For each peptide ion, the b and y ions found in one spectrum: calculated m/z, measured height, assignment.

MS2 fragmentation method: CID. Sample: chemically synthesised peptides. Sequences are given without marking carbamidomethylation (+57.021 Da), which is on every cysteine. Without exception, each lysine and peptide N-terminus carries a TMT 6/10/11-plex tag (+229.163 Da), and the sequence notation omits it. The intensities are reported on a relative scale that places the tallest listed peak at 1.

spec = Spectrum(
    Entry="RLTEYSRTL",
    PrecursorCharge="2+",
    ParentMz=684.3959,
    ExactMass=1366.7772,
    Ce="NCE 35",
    mass=[233.150, 365.226, 386.271, 389.251, 446.758, 476.283, 490.274, 499.355, 568.325, 600.403, 618.849, 639.346, 729.446, 768.389, 869.436, 892.509, 979.541, 982.520],
    intensity=[0.04, 0.04, 0.22, 0.02, 0.04, 0.05, 0.05, 0.05, 0.65, 0.07, 1.00, 0.84, 0.64, 0.05, 0.16, 0.06, 0.06, 0.48],
    ann=["y2+", "b4++", "b1+", "y3+", "b5++", "y4+", "b6++", "b2+", "b7++", "b3+", "b8++", "y5+", "b4+", "y6+", "y7+", "b5+", "b6+", "y8+"]
)

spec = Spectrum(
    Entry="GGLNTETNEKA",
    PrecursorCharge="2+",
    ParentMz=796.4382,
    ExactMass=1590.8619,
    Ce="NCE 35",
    mass=[287.192, 344.213, 447.313, 457.297, 571.340, 576.355, 653.346, 672.388, 690.398, 751.914, 791.446, 801.430, 902.478, 920.489, 1016.521, 1021.536, 1135.579, 1145.564, 1248.663, 1305.685],
    intensity=[0.04, 0.07, 0.27, 0.13, 0.23, 0.08, 0.03, 0.11, 0.16, 1.00, 0.03, 0.10, 0.11, 0.14, 0.11, 0.16, 0.16, 0.23, 0.03, 0.06],
    ann=["b1+", "b2+", "y2+", "b3+", "b4+", "y3+", "y10++", "b5+", "y4+", "b10++", "y5+", "b6+", "b7+", "y6+", "b8+", "y7+", "y8+", "b9+", "y9+", "y10+"]
)

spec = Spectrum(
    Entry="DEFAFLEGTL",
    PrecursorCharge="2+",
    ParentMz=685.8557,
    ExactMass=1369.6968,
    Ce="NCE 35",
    mass=[290.171, 345.197, 419.214, 474.240, 532.298, 621.308, 679.366, 692.345, 750.403, 839.414, 952.498, 1026.514, 1081.540, 1138.562],
    intensity=[0.05, 0.11, 0.11, 0.04, 0.18, 1.00, 0.07, 0.05, 0.09, 0.29, 0.29, 0.05, 0.38, 0.09],
    ann=["y3+", "b1+", "y4+", "b2+", "y5+", "b3+", "y6+", "b4+", "y7+", "b5+", "b6+", "y9+", "b7+", "b8+"]
)

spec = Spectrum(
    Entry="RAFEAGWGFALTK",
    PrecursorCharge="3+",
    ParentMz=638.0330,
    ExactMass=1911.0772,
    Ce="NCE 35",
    mass=[229.158, 367.213, 376.276, 386.271, 402.732, 431.243, 433.271, 477.323, 524.282, 526.311, 552.793, 590.407, 604.377, 626.327, 661.445, 718.388, 728.395, 733.419, 763.914, 768.912, 804.457, 808.513, 861.478, 865.534, 1047.557, 1104.579, 1179.672, 1251.647, 1322.684],
    intensity=[0.02, 0.13, 0.31, 0.05, 0.04, 0.05, 0.07, 0.76, 0.24, 0.02, 0.55, 0.69, 0.09, 0.96, 1.00, 0.64, 0.02, 0.09, 0.04, 0.22, 0.02, 0.09, 0.07, 0.18, 0.04, 0.13, 0.02, 0.04, 0.04],
    ann=["b2++", "b4++", "y1+", "b1+", "b5++", "b6++", "y6++", "y2+", "b7++", "y7++", "b8++", "y3+", "b3+", "b9++", "y4+", "b11++", "y11++", "b4+", "y12++", "b12++", "b5+", "y5+", "b6+", "y6+", "b7+", "b8+", "y9+", "b9+", "b10+"]
)

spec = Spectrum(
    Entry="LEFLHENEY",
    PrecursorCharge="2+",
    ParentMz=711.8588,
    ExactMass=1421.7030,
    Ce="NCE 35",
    mass=[425.167, 435.258, 472.297, 499.779, 554.209, 556.801, 619.365, 621.322, 691.268, 732.449, 804.352, 869.508, 951.421, 998.551],
    intensity=[0.01, 0.09, 0.04, 0.17, 0.01, 0.34, 0.06, 1.00, 0.07, 0.18, 0.01, 0.16, 0.02, 0.13],
    ann=["y3+", "b5++", "b2+", "b6++", "y4+", "b7++", "b3+", "b8++", "y5+", "b4+", "y6+", "b5+", "y7+", "b6+"]
)

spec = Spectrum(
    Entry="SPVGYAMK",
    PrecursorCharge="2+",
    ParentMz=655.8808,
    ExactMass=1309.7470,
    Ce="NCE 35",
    mass=[317.202, 376.276, 497.783, 507.316, 513.323, 570.345, 578.353, 733.408, 741.417, 798.438, 804.445, 897.507, 935.486, 994.559],
    intensity=[0.46, 0.23, 0.10, 0.20, 0.14, 0.14, 0.32, 0.14, 0.16, 0.41, 0.17, 0.07, 0.12, 1.00],
    ann=["b1+", "y1+", "y7++", "y2+", "b3+", "b4+", "y3+", "b5+", "y4+", "y5+", "b6+", "y6+", "b7+", "y7+"]
)